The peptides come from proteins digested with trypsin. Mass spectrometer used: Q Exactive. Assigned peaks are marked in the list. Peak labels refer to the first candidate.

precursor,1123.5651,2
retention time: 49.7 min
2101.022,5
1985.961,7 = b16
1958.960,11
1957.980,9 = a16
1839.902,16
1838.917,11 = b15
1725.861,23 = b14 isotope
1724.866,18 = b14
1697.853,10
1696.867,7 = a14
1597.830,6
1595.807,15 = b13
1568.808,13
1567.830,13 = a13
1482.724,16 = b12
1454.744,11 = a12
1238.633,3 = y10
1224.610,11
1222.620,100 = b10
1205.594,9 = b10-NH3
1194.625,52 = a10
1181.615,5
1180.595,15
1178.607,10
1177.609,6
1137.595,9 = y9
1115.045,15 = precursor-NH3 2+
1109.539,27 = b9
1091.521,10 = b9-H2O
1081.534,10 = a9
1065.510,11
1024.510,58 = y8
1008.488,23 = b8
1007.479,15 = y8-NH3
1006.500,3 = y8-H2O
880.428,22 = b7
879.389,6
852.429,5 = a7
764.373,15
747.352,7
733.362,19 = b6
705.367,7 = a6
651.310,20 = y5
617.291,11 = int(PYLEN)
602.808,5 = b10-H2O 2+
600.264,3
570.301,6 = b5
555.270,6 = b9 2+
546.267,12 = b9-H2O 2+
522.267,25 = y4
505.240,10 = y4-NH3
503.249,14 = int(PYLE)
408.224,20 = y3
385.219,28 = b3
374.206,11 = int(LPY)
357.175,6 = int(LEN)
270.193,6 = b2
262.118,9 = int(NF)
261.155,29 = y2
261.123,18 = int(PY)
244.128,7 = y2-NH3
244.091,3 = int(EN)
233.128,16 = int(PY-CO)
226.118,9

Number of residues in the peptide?
18 residues long.

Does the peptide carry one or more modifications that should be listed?
No modifications to list.

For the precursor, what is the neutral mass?
Take the m/z, subtract 1.00728, multiply what remains by 2, and you get 2245.116 Da.

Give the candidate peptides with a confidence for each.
{"RLDANYFQTLPYLENFNK": "99%"}

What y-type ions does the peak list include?
y2, y3, y4, y5, y8, y9 and y10.